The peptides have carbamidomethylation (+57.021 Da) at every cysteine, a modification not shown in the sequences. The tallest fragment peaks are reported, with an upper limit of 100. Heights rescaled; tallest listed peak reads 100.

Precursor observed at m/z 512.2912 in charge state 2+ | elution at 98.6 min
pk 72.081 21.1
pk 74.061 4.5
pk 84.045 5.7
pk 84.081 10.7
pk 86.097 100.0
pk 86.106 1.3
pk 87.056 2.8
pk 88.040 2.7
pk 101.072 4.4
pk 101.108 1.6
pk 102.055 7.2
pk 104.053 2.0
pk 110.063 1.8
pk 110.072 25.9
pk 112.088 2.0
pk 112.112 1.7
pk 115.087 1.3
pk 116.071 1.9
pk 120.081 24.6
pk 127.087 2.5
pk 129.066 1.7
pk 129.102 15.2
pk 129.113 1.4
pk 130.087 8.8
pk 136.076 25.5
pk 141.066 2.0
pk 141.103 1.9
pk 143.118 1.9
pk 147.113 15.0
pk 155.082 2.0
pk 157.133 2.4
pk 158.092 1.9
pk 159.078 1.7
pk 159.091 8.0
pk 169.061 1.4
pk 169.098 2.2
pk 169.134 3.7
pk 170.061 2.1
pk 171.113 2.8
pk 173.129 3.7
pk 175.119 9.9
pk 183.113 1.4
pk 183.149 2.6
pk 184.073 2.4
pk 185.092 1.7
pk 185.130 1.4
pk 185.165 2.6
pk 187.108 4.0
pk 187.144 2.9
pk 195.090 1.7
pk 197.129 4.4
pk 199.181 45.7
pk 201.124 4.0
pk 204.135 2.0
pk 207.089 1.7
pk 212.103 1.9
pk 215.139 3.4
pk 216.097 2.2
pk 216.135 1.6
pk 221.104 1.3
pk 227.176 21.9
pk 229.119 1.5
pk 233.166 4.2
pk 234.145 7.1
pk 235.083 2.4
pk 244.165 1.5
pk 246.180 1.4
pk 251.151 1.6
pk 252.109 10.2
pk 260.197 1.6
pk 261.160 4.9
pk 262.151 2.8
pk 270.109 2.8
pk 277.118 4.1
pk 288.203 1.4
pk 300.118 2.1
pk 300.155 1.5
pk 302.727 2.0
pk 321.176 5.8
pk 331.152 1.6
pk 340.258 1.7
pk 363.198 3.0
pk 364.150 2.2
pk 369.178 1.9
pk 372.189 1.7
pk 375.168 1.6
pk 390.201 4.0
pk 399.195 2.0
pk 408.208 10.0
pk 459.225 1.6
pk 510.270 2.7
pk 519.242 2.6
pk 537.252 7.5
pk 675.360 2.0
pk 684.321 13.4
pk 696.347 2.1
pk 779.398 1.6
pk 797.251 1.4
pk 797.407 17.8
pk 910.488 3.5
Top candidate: LLLFESSSK, probability 99%
Share of listed intensity explained: 58% | Cleavages seen: 8 of 8 | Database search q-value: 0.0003 | Organism: Caenorhabditis elegans | Precursor neutral mass: 1022.568 Da | Order taken from the database: none
Ion assignments: y1 +K 147.113, y2 +S 234.145, y3 +S 321.176, y4 +S 408.208, y5 +E 537.252, y6 +F 684.321, y7 +L 797.407, y8 +L 910.488, b2 +LL 227.176, b3 +L 340.258, y1-H2O 129.102, y1-NH3 130.087, y2-H2O 216.135, y4-H2O 390.201, y5-H2O 519.242, y7-H2O 779.398, a2 199.181, int LF-CO 233.166, int LF 261.160, int FE 277.118, int FES 364.150, E-H2O immonium 84.045, K-NH3 immonium 84.081, L/I immonium 86.097, K immonium 101.108, E immonium 102.055, F immonium 120.081

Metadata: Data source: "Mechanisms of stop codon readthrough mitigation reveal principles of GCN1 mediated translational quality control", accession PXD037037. The study's record names Caenorhabditis elegans and Homo sapiens. Proteins were digested with trypsin. The instrument was Q Exactive HF, and the fragmentation method was HCD.